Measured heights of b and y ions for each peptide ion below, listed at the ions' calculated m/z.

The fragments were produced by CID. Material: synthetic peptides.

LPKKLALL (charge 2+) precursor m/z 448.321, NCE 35
132.102|1 y1
211.144|5 b2
245.186|3 y2
326.231|30 b6++
339.239|2 b3
343.252|13 y6++
382.773|30 b7++
391.779|100 y7++
557.402|5 y5
580.418|2 b5
651.455|16 b6
685.497|13 y6
764.539|6 b7
782.550|11 y7

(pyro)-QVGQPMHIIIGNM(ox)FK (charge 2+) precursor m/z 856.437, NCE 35
268.129|1 b3
294.181|6 y2
396.188|29 b4
441.217|7 y3
476.270|1 y8++
493.241|27 b5
494.258|7 b9++
544.800|18 y9++
555.260|9 y4
579.310|2 b11++
610.320|3 y10++
612.281|65 y5
624.281|8 b6
636.332|1 b12++
658.846|86 y11++
709.850|13 b13++
722.876|1 y12++
725.365|59 y6
751.386|16 y13++
761.340|84 b7
783.384|2 b14++
800.921|2 y14++
838.449|100 y7
874.424|65 b8
951.533|56 y8
987.508|87 b9
1088.592|55 y9
1100.592|80 b10
1157.614|10 b11
1219.633|7 y10
1271.656|14 b12
1316.685|54 y11
1418.692|8 b13
1501.765|4 y13
1565.760|7 b14

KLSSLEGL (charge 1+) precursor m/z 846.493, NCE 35
242.186|2 b2
318.166|3 y3
329.218|5 b3
416.250|5 b4
431.250|3 y4
518.282|3 y5
529.334|37 b5
605.314|13 y6
658.377|100 b6
715.398|35 b7
718.398|14 y7

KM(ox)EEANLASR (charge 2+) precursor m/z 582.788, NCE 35
175.119|3 y1
262.151|10 y2
276.138|9 b2
316.180|1 y6++
333.188|20 y3
405.180|9 b3
416.697|2 b7++
446.272|11 y4
452.216|4 b8++
518.740|46 y9++
534.223|14 b4
560.315|25 y5
605.260|3 b5
631.352|42 y6
719.303|3 b6
760.395|43 y7
832.387|4 b7
889.437|100 y8
903.424|7 b8
990.456|5 b9
1036.473|99 y9

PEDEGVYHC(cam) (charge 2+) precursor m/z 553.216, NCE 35
179.048|7 y1
227.103|24 b2
316.107|22 y2
318.134|2 y5++
342.130|30 b3
382.655|1 y6++
440.169|11 y7++
464.196|31 b8++
471.172|27 b4
479.171|48 y3
504.690|19 y8++
528.194|16 b5
578.239|9 y4
627.262|20 b6
635.261|40 y5
764.303|24 y6
790.325|15 b7
879.330|100 y7
927.384|33 b8
1008.373|22 y8

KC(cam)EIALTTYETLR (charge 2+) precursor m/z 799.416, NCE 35
288.203|1 y2
289.133|7 b2
389.251|9 y3
418.175|4 b3
518.293|9 y4
531.260|10 b4
540.773|1 b9++
602.297|14 b5
681.357|21 y5
715.381|27 b6
735.369|14 y12++
782.404|42 y6
816.428|6 b7
883.452|92 y7
917.476|6 b8
996.536|70 y8
1067.573|100 y9
1080.539|4 b9
1180.657|37 y10
1209.582|7 b10
1309.700|34 y11
1310.630|21 b11
1423.714|3 b12
1469.730|39 y12

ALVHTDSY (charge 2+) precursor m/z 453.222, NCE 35
182.081|58 y1
185.128|18 b2
269.113|20 y2
284.197|2 b3
311.627|2 y5++
362.685|9 b7++
417.703|3 y7++
421.256|35 b4
485.188|4 y4
522.303|4 b5
622.247|7 y5
637.330|27 b6
721.315|54 y6
724.362|100 b7
834.399|2 y7

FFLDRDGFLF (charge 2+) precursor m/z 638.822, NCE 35
279.170|23 y2
295.144|25 b2
340.182|1 b5++
377.698|1 y6++
408.228|5 b3
426.239|4 y3
435.211|1 y7++
483.260|5 y4
491.753|10 y8++
499.740|24 b8++
523.255|6 b4
556.282|100 b9++
565.287|6 y9++
598.287|7 y5
679.356|13 b5
754.388|7 y6
794.383|8 b6
851.405|9 b7
869.415|22 y7
982.499|60 y8
998.473|61 b8
1111.557|37 b9
1129.568|2 y9

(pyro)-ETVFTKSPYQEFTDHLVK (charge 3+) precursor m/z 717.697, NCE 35
246.181|4 y2
248.666|1 y4++
312.155|6 b3
356.703|4 y6++
359.265|5 y3
430.237|12 y7++
436.729|2 b8++
459.224|13 b4
494.759|4 y8++
496.324|28 y4
518.261|8 b9++
558.788|4 y9++
560.271|27 b5
582.290|3 b10++
611.351|17 y5
640.320|3 y10++
646.812|23 b11++
688.366|16 b6
712.399|2 y6
732.362|31 y12++
770.870|2 b13++
775.398|19 b7
796.409|63 y13++
828.383|1 b14++
846.933|100 y14++
859.467|54 y7
872.451|5 b8
896.912|15 b15++
920.467|52 y15++
953.455|24 b16++
970.002|2 y16++
988.510|47 y8
1002.989|30 b17++
1035.515|15 b9
1116.568|10 y9
1163.573|4 b10
1279.632|1 y10
1292.616|7 b11
1376.684|3 y11
1463.717|2 y12
1655.759|1 b14

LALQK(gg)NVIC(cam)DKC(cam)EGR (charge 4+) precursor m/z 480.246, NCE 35
185.128|6 b2
232.140|1 y2
298.213|2 b3
334.708|1 b5++
346.488|4 y8+++
379.511|2 y9+++
382.671|4 y6++
391.730|3 b6++
426.271|6 b4
441.264|14 b7++
462.687|20 y7++
466.590|3 b11+++
498.238|10 y11+++
519.229|100 y8++
521.214|2 y4
540.924|6 y12+++
568.763|11 y9++
578.619|72 y13+++
602.298|22 y14+++
625.784|10 y10++
668.409|1 b5
782.452|2 b6
881.520|1 b7